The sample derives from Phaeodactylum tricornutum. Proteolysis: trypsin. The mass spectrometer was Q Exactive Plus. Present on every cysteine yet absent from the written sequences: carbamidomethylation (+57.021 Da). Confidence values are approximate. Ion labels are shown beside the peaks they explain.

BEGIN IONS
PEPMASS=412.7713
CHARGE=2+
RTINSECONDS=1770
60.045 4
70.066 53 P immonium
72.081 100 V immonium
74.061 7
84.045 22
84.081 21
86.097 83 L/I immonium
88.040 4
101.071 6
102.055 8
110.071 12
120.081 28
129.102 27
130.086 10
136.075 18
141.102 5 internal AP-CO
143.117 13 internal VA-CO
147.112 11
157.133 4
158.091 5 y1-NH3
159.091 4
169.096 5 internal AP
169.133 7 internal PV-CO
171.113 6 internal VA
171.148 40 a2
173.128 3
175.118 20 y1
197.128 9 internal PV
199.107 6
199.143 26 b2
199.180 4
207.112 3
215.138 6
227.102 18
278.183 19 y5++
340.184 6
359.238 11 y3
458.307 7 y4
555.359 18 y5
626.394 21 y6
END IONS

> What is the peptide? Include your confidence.
VVAPVLAR 99%